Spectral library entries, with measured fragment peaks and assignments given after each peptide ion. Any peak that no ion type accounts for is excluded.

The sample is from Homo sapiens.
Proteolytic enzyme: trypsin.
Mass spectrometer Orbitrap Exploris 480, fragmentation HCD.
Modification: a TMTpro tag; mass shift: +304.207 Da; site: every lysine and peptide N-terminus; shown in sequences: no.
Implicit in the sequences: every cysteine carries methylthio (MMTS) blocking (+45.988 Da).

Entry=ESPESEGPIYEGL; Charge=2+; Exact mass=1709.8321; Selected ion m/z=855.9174
#M/Z  relative abundance  label
136.076  10000  imm(Y)
155.082  2947  internal GP
183.149  5674  internal PI-CO
187.071  637  internal EG
189.124  1250  y2
211.145  1260  internal PI
217.082  1145  internal ES
227.103  873  internal PE
265.119  4722  internal YE-CO
293.113  2646  internal YE
305.215  1549  cleaved tag
434.257  4771  b1
521.289  7607  b2
747.385  4705  b4
816.405  1399  b5-H2O
834.416  2957  b5
945.450  1399  b6-H2O
963.460  2678  b6
1002.469  2107  b7-H2O
1020.479  8530  b7
//
P(correct): 99%

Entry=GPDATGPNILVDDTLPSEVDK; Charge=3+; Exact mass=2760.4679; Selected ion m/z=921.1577
#M/Z  relative abundance  label
157.097  901  internal PS-CO
167.082  920  internal PS-H2O
184.108  1525  internal PN-CO
185.092  830  internal PS
212.103  3472  internal PN
215.103  1379  internal VD
217.082  689  internal DT
269.125  2370  internal GPN
296.124  852  internal PSE-H2O
305.214  2085  cleaved tag
314.098  800  internal DDT-H2O
314.136  923  internal PSE
325.188  1589  internal PNI
332.109  1015  internal DDT
362.237  1138  b1
451.320  5348  y1
566.347  4615  y2
574.314  3188  b3
645.353  3840  b4
665.416  2728  y3
746.400  6543  b5
785.408  1567  b6-H2O
794.457  1170  y4
803.421  8094  b6
881.490  1284  y5
978.542  10000  y6
1014.515  4138  b8
1127.606  1920  b9
//
P(correct): 99%